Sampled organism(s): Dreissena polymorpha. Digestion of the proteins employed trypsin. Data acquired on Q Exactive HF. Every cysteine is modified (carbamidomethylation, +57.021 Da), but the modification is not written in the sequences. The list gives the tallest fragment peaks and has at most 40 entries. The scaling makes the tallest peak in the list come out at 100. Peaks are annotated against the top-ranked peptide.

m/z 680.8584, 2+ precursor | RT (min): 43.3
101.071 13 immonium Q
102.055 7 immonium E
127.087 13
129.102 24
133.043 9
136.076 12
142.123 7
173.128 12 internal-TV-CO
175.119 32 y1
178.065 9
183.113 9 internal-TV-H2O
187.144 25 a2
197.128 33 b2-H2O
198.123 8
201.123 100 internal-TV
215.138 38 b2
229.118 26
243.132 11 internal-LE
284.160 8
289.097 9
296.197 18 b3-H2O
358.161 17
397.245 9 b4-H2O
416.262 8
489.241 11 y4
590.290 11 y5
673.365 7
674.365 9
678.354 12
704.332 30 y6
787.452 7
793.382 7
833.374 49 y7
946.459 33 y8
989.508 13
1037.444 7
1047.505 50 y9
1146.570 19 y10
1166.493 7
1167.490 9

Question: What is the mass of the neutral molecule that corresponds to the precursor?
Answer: That works out to 1359.702 Da: (m/z − 1.00728) × 2.

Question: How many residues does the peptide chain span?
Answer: Residues: 12.

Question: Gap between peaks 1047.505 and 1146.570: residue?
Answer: gap=99.065; residue=valine (V); residue mass=99.068

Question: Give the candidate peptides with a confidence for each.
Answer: LTVTLENTGQER
Confidence: 99%
Alternative assignments: n/a

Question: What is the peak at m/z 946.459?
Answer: m/z: 946.459 | Ion: y8 | Description: the last 8 residues (LENTGQER), charge 1+

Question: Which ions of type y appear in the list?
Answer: y1, y4, y5, y6, y7, y8, y9 and y10.

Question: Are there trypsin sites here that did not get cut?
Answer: It has none.